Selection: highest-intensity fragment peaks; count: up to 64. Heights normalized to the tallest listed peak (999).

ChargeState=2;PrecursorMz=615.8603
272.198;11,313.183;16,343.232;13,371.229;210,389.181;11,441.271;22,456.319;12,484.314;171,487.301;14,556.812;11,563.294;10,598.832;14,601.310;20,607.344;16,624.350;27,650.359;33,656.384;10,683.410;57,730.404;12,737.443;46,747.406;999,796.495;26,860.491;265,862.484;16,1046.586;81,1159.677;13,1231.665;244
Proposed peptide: ALK[Carboxymethyl]IPAM[Oxidation]TIAK (likely)
Fragment ions: [(650.359, "y6"), (747.406, "y7"), (860.491, "y8"), (1046.586, "y9"), (1159.677, "y10"), (371.229, "b3"), (484.314, "b4"), (683.410, "y7-CH4SO"), (796.495, "y8-CH4SO"), (343.232, "a3"), (456.319, "a4"), (607.344, "precursor-NH3²⁺")]

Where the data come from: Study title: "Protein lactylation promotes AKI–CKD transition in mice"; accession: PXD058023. The sample material stems from Mus musculus. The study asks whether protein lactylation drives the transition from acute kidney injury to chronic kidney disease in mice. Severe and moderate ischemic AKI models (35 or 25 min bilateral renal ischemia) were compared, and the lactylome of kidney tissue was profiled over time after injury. Protein cleavage by trypsin. Instrument = timsTOF Pro. The peak lists were processed by MaxQuant, which moves fragments of known charge to their 1+ m/z.